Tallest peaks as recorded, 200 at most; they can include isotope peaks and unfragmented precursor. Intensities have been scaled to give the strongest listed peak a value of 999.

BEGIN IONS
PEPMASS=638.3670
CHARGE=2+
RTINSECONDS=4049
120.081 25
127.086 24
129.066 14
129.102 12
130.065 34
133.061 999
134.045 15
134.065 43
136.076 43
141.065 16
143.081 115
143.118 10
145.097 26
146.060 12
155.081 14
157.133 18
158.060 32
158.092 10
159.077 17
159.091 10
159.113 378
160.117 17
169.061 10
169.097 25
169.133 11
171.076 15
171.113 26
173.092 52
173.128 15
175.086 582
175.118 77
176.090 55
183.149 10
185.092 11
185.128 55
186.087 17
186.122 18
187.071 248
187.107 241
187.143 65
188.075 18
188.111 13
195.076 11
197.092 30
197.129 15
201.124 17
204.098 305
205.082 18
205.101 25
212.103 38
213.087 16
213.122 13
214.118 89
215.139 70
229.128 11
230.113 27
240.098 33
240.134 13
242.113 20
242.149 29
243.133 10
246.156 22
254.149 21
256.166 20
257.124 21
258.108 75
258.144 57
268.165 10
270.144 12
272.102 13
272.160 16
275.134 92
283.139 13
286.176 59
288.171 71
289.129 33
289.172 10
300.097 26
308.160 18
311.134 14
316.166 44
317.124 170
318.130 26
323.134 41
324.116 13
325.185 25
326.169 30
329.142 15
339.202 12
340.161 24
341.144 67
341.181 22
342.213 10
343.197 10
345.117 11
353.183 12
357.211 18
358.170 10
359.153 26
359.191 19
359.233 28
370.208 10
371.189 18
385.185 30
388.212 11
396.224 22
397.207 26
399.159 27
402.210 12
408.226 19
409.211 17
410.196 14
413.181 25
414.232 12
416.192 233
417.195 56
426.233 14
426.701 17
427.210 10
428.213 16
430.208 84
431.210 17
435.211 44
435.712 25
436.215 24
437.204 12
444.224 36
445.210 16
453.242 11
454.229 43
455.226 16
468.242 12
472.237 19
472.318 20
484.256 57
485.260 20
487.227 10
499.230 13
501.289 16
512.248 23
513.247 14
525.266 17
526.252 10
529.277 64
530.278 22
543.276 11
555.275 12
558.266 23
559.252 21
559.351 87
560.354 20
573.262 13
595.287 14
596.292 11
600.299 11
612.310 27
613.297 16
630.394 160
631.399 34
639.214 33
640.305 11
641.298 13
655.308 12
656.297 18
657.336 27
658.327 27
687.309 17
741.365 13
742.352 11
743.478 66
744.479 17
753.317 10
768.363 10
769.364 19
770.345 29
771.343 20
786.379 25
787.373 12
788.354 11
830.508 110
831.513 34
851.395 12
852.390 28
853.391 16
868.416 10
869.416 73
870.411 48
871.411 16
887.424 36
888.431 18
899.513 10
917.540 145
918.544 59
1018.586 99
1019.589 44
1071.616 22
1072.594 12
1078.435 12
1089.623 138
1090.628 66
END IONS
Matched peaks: 158.092 (y1-NH3), 159.113 (a2), 160.117 (a2 iso1), 169.097 (b2-H2O), 175.118 (y1), 187.107 (b2), 188.111 (b2 iso1), 229.128 (y2-NH3), 240.134 (b3-H2O), 246.156 (y2), 254.149 (internal-VAT-H2O), 258.144 (b3), 272.160 (internal-VAT), 341.181 (b4-H2O), 342.213 (y3-NH3), 359.191 (b4), 428.213 (b5-H2O), 472.318 (y4), 501.289 (y10-NH3^2), 559.351 (y5), 560.354 (y5 iso1), 630.394 (y6), 631.399 (y6 iso1), 743.478 (y7), 744.479 (y7 iso1), 830.508 (y8), 831.513 (y8 iso1), 917.540 (y9), 918.544 (y9 iso1), 1018.586 (y10), 1019.589 (y10 iso1), 1071.616 (y11-H2O), 1072.594 (y11-NH3), 1089.623 (y11), 1090.628 (y11 iso1)
Proposed sequence: SVATSSLASILAR, very strong, 99%
PTMs: none; Molecular formula: C54H98N16O19; Monoisotopic mass: 1274.7194 Da; Share of listed intensity explained: 25%; Source protein: Coiled-coil domain-containing protein 22 homolog (PTSG_03231, F2U4L3); Position in protein: 204-216; Organism: Salpingoeca rosetta; Neutral mass: 1274.719 Da

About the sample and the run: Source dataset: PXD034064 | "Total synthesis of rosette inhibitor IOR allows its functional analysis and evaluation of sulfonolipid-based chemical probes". Protease: trypsin.